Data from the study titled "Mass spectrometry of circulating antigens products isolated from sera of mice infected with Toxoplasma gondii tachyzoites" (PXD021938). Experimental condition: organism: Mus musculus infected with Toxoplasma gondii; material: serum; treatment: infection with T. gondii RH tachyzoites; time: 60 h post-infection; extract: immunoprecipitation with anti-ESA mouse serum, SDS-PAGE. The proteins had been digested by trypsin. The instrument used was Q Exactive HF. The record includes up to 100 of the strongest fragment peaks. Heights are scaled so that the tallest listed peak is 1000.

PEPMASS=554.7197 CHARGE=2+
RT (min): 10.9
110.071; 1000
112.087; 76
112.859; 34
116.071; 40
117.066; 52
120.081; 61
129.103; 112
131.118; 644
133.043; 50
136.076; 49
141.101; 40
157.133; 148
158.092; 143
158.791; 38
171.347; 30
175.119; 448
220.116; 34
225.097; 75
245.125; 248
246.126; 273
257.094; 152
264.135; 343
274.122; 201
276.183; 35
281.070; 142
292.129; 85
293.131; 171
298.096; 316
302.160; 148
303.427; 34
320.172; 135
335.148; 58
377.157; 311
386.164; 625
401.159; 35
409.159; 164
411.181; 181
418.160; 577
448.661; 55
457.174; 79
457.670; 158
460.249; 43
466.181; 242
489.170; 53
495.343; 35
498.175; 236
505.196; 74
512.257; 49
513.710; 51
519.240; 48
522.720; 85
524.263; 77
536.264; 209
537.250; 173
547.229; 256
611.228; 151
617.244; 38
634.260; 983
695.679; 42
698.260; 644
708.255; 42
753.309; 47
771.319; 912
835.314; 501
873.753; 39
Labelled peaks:
mz,ion
110.071,imm. H
112.087,imm. R-NH3
133.043,imm. C(cam)
158.092,y1-NH3
175.119,y1
246.126,a2
274.122,b2
335.148,y2
386.164,y6-CH4SO^2
409.159,y6-H2O^2
411.181,b3
418.160,y6^2
466.181,y7-CH4SO^2
489.170,y7-H2O^2
498.175,y7^2
522.720,prec-CH4SO^2
547.229,y4-CH4SO
611.228,y4
634.260,y5-CH4SO
698.260,y5
771.319,y6-CH4SO
835.314,y6
Leading candidate: LC[+57.0215]HSEM[+15.9949]C[+57.0215]R
Match confidence: confident
Modifications: carbamidomethylation on C2, oxidation on M6 and carbamidomethylation on C7 | Molecular formula: C41H69N15O15S3 | Measured neutral mass: 1107.425 Da